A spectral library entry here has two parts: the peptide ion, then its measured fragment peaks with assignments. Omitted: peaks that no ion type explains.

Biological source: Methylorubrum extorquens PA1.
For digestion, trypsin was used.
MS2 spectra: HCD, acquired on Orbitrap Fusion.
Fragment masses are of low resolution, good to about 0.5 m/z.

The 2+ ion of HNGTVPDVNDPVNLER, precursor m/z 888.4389
175.3 ... 12% [y1]
235.1 ... 22% [b2-NH3]
309.1 ... 15% [b3]
410.3 ... 25% [b4]
467.9 ... 17% [b9(2+)]
481.3 ... 15% [a5]
491.4 ... 23% [b5-H2O]
492.3 ... 28% [b5-NH3]
509.4 ... 98% [b5]
510.3 ... 16% [b5 iso1]
588.4 ... 29% [b6-H2O]
630.5 ... 65% [y5]
634.5 ... 31% [y11(2+)]
727.5 ... 91% [y6]
728.5 ... 53% [y6 iso1]
1049.6 ... 59% [b10]
1050.6 ... 40% [b10 iso1]
1267.7 ... 100% [y11]
1268.7 ... 80% [y11 iso1]
Conf.: near certain, 99%

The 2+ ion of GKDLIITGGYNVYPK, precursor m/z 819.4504
129.1 ... 40% [y1-H2O]
169.1 ... 15% [b2-NH3]
186.1 ... 25% [b2]
244.3 ... 93% [y2]
301.3 ... 22% [b3]
371.3 ... 20% [b7(2+)]
407.3 ... 53% [y3]
414.3 ... 55% [b4]
499.4 ... 35% [a5]
527.4 ... 62% [b5]
612.5 ... 15% [a6]
741.7 ... 33% [b7]
798.6 ... 16% [b8]
810.8 ... 31% [p-H2O(2+)]
840.6 ... 18% [y7]
897.7 ... 39% [y8]
998.6 ... 88% [y9]
1111.8 ... 100% [y10]
1112.6 ... 21% [y10 iso1]
1224.8 ... 28% [y11]
1394.9 ... 22% [b13]
1395.9 ... 21% [b13 iso1]
Conf.: near certain, 99%

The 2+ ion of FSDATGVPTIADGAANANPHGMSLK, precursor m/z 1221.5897
329.2 ... 17% [y3-H2O]
347.3 ... 9% [y3]
421.3 ... 7% [b4]
504.4 ... 13% [b5-H2O]
579.5 ... 20% [b6]
650.3 ... 29% [a7]
660.4 ... 60% [b7-H2O]
661.5 ... 16% [b7-H2O iso1]
678.4 ... 51% [b7]
679.4 ... 17% [b7 iso1]
769.6 ... 30% [y7]
770.7 ... 16% [y7 iso1]
865.5 ... 8% [y8-H2O]
874.1 ... 11% [y18-H2O(2+)]
883.3 ... 100% [y18(2+)]
971.7 ... 8% [b10-H2O]
1047.5 ... 21% [y22(2+)]
1148.5 ... 8% [y24(2+) or b24(2+)]
1267.7 ... 18% [y13]
1268.8 ... 12% [y13 iso1]
1383.0 ... 8% [y14]
1384.0 ... 7% [y14 iso1]
1453.7 ... 10% [y15]
1747.9 ... 7% [y18-NH3]
1765.0 ... 22% [y18]
Conf.: near certain, 98%

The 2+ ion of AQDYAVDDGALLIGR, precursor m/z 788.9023
200.1 ... 96% [b2]
232.2 ... 44% [y2]
315.1 ... 75% [b3]
345.2 ... 50% [y3]
350.4 ... 29% [y7(2+)]
458.5 ... 42% [y4]
549.4 ... 23% [b5]
642.7 ... 50% [y6]
699.7 ... 75% [y7]
929.7 ... 50% [y9]
1028.8 ... 100% [y10]
1099.8 ... 25% [y11]
Conf.: near certain, 99%

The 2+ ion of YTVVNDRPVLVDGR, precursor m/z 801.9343
214.2 ... 5% [y2-H2O]
215.2 ... 6% [y2-NH3]
232.1 ... 100% [y2]
347.3 ... 5% [y3]
456.4 ... 25% [y8(2+)]
755.7 ... 12% [y7]
793.0 ... 34% [p-H2O(2+)]
848.2 ... 10% [b7]
1123.7 ... 6% [y10-NH3]
1228.7 ... 3% [a11]
1371.9 ... 53% [b12]
1372.9 ... 9% [b12 iso1]
Conf.: near certain, 99%

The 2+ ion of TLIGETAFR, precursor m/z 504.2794
120.2 ... 3% [immonium F]
175.1 ... 6% [y1]
187.1 ... 100% [a2]
215.1 ... 40% [b2]
310.3 ... 2% [b3-H2O]
322.2 ... 2% [y2]
393.2 ... 3% [y3]
494.5 ... 16% [y4]
623.5 ... 8% [y5]
680.5 ... 60% [y6]
681.4 ... 11% [y6 iso1]
793.6 ... 48% [y7]
794.6 ... 14% [y7 iso1]
Conf.: near certain, 99%